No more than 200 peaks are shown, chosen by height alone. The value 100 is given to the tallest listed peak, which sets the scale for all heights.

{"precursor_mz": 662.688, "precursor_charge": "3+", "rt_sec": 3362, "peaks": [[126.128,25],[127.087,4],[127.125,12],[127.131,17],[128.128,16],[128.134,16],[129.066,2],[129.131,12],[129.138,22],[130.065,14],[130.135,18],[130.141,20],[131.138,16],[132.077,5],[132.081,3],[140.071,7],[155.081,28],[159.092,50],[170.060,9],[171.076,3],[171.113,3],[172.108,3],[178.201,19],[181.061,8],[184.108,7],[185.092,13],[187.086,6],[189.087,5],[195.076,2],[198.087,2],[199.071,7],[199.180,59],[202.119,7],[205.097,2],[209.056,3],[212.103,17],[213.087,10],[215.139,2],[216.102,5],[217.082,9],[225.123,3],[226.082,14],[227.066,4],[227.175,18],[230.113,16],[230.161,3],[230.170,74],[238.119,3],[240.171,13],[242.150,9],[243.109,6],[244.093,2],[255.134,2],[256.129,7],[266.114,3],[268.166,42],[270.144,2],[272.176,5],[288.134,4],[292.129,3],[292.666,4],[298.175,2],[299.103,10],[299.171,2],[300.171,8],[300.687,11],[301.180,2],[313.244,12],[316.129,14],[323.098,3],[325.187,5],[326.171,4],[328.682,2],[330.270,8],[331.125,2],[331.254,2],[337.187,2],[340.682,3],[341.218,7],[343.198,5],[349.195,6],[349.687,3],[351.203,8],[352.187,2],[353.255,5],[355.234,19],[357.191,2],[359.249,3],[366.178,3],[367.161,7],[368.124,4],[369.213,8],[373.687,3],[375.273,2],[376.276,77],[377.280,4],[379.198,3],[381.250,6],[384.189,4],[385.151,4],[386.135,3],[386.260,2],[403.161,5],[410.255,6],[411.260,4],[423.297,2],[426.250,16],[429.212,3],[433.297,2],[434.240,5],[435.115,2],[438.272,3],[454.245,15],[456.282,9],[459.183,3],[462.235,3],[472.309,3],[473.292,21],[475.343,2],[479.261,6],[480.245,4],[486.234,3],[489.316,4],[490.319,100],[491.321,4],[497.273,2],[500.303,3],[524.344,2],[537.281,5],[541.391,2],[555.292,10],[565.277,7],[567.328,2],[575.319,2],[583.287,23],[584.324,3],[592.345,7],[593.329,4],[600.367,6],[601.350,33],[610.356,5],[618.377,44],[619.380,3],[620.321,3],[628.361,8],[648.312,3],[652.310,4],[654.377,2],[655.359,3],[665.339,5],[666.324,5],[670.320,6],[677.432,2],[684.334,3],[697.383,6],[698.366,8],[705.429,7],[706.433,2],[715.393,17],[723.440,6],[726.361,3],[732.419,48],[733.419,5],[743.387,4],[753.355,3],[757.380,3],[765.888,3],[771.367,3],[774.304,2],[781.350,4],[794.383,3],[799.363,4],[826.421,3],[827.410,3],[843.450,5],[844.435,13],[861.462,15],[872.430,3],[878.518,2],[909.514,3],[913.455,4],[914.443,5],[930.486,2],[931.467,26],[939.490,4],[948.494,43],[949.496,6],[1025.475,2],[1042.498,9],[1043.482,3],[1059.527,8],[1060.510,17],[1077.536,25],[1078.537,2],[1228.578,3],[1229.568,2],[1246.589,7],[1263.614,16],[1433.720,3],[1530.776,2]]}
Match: IIQTPGLWESENQNK(+229.16)
Confidence: almost certain
Close rivals: none in contention
Mods: a TMT 6/10/11-plex tag on K15; Theoretical neutral mass: 1985.0421 Da; Matched intensity: 72%; Backbone bonds with an ion: 13 of 14; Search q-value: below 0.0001; From protein: Ras-related protein Rab-18 (Rab18, P35293); Protein positions: 169-183; Protein's organism: Mus musculus; Precursor neutral mass: 1985.042 Da; Residues whose order the peaks leave open: none
Assigned peaks: 376.28 [y1] | 490.32 [y2] | 618.38 [y3] | 732.42 [y4] | 861.46 [y5] | 948.49 [y6] | 1077.54 [y7] | 1263.61 [y8] | 1433.72 [y10] | 1530.78 [y11] | 765.89 [y11^2] | 227.18 [b2] | 355.23 [b3] | 456.28 [b4] | 610.36 [b6] | 723.44 [b7] | 909.51 [b8] | 359.25 [y1-NH3] | 472.31 [y2-H2O] | 473.29 [y2-NH3] | 600.37 [y3-H2O] | 601.35 [y3-NH3] | 301.18 [y3-NH3^2] | 715.39 [y4-NH3] | 843.45 [y5-H2O] | 844.44 [y5-NH3] | 930.49 [y6-H2O] | 931.47 [y6-NH3] | 1059.53 [y7-H2O] | 1060.51 [y7-NH3] | 1246.59 [y8-NH3] | 757.38 [y11-NH3^2] | 438.27 [b4-H2O] | 592.35 [b6-H2O] | 593.33 [b6-NH3] | 705.43 [b7-H2O] | 199.18 [a2] | 127.09 [internal PG-CO] | 155.08 [internal PG] | 171.11 [internal GL] | 189.09 [internal ES-CO] | 199.07 [internal ES-H2O] | 202.12 [internal QT-CO] | 212.10 [internal QT-H2O] | 217.08 [internal ES] | 226.08 [internal EN-H2O] | 230.11 [internal QT] | 238.12 [internal TPG-H2O] | 242.15 [internal IQ] | 243.11 [internal NQ] | 244.09 [internal EN] | 256.13 [internal TPG] | 268.17 [internal PGL] | 272.18 [internal LW-CO] | 288.13 [internal WE-CO] | 300.17 [internal LW] | 316.13 [internal WE] | 325.19 [internal IQT-H2O] | 331.13 [internal SEN] | 343.20 [internal IQT] | 357.19 [internal GLW] | 369.21 [internal TPGL] | 384.19 [internal QTPG] | 385.15 [internal WES-H2O] | 403.16 [internal WES] | 429.21 [internal LWE] | 454.25 [internal PGLW] | 459.18 [internal SENQ] | 486.23 [internal GLWE] | 583.29 [internal PGLWE] | 670.32 [internal PGLWES] | 159.09 [W immonium] | 230.17 [tag ion] | 126.13 [reporter] | 127.13 [reporter] | 127.13 [reporter] | 128.13 [reporter] | 128.13 [reporter] | 129.13 [reporter] | 129.14 [reporter] | 130.14 [reporter] | 130.14 [reporter] | 131.14 [reporter] | 377.28 [y1 M+1] | 491.32 [y2 M+1] | 619.38 [y3 M+1] | 706.43 [b7-H2O M+1] | 733.42 [y4 M+1] | 949.50 [y6 M+1] | 1078.54 [y7 M+1]

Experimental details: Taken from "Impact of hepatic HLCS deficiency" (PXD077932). organism=Mus musculus. The sample: run type: fraction series; material: liver; genotype: Hlcs floxed; time: 24 h fasted; tmt mix: eGFP-injected control and iCre-injected Hlcs liver knockout; fraction: 13. Cleaved with trypsin. The mass spectrometer used was Orbitrap Fusion Lumos, with HCD as the fragmentation method.